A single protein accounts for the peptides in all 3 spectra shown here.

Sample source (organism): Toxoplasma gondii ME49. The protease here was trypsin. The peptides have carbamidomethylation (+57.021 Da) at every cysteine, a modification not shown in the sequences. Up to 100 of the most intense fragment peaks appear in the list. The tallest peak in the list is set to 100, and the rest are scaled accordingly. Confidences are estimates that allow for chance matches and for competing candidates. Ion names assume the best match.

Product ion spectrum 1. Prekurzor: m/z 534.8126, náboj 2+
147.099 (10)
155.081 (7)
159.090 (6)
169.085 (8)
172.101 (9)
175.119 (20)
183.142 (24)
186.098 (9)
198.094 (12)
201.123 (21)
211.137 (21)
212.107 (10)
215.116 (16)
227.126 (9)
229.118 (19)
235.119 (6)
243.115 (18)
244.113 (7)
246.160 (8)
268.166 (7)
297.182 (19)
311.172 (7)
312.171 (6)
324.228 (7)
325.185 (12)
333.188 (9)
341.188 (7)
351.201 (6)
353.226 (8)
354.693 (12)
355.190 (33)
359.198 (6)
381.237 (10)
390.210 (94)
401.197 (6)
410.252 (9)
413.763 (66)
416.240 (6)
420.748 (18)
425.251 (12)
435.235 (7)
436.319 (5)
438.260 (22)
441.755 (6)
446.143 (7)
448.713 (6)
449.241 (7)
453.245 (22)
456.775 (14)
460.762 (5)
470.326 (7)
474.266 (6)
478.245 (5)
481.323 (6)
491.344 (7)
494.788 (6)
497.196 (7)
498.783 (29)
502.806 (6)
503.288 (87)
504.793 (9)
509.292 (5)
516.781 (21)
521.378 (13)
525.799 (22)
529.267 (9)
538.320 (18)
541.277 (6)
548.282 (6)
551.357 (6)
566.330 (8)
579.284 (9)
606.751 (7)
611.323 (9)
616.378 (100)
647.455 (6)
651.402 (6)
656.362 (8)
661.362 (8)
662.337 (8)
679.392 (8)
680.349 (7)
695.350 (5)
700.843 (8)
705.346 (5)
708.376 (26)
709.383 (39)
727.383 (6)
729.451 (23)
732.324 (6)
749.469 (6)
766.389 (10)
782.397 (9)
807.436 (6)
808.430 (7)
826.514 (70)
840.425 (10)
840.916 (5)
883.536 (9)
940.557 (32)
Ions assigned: 175.119 is y1+, 268.166 is int GPI, 324.228 is int PIL, 325.185 is int GGPI, 333.188 is y3+, 390.210 is y4+, 413.763 is y8++, 425.251 is a6+, 435.235 is b6-H2O+, 453.245 is b6+, 503.288 is y5+, 566.330 is b7+, 616.378 is y6+, 826.514 is y8+, 883.536 is y9+, 940.557 is y10+
Peptide: GAGGPILIGSAR (prob. 99%)

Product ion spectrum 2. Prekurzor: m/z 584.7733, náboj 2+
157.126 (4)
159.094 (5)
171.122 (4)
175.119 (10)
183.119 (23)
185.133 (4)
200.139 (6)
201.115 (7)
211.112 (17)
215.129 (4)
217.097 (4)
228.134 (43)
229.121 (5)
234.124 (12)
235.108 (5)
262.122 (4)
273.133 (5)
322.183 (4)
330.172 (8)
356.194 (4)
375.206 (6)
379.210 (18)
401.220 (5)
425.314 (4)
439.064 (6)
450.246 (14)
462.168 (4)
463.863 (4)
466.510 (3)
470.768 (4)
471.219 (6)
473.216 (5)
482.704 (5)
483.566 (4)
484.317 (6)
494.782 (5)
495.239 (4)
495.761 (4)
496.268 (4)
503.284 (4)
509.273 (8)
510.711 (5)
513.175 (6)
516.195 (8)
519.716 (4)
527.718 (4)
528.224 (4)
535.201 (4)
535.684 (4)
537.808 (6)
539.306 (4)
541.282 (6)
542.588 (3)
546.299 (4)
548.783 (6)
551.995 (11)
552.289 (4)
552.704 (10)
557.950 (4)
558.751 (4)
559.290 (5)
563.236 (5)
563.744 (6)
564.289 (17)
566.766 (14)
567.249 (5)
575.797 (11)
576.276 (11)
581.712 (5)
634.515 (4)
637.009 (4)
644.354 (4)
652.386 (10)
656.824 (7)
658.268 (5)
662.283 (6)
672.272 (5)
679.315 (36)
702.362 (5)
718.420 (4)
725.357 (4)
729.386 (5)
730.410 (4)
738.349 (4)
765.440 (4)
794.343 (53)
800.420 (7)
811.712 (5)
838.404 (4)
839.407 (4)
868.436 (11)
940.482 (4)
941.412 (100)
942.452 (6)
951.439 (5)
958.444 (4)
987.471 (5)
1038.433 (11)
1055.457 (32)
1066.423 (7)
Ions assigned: 175.119 is y1+, 200.139 is a2+, 228.134 is b2+, 375.206 is b3+, 379.210 is y3+, 450.246 is y4+, 519.716 is y9-NH3++, 564.289 is y5+, 662.283 is y6-NH3+, 679.315 is y6+, 794.343 is y7+, 941.412 is y8+, 1038.433 is y9-NH3+, 1055.457 is y9+
Peptide: LNFDDNAGFR (prob. 99%)

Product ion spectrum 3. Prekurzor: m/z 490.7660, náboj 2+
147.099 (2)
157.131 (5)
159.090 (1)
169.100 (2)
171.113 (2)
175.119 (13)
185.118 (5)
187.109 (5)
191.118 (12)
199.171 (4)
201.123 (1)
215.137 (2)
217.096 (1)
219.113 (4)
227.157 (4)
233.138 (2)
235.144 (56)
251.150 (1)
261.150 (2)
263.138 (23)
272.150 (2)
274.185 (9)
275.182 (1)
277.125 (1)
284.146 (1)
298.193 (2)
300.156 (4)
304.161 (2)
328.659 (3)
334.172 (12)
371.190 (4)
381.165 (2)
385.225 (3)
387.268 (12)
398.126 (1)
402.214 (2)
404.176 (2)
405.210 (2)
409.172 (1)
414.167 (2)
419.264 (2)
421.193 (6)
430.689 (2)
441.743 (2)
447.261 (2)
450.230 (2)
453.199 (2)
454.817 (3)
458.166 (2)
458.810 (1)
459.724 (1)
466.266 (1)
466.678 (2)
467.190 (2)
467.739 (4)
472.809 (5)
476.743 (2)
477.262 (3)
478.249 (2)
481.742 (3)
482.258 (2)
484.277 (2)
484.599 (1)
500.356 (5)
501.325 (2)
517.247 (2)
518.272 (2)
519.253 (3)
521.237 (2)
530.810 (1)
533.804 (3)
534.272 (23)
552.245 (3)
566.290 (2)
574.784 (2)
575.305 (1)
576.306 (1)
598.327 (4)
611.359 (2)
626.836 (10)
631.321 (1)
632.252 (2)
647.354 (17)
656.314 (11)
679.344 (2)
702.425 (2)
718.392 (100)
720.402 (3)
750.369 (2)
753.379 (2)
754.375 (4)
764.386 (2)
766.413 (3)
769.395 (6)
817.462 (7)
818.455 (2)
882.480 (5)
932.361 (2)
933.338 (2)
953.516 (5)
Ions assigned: 171.113 is int VA, 175.119 is y1+, 235.144 is a2+, 263.138 is b2+, 334.172 is b3+, 419.264 is a4+, 447.261 is b4+, 482.258 is prec-NH3++, 517.247 is y4-NH3+, 534.272 is y4+, 647.354 is y5+, 718.392 is y6+, 817.462 is y7+
Peptide: YVAILMDR (prob. 99%)

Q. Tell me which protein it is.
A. Succinate--CoA ligase [ADP-forming] subunit beta, mitochondrial (TGME49_309752, A0A125YHZ4).

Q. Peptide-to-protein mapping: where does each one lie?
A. YVAILMDR (197-204), GAGGPILIGSAR (205-216), LNFDDNAGFR (304-313).

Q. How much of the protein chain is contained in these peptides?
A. They account for 30 of the protein's 498 residues (6%).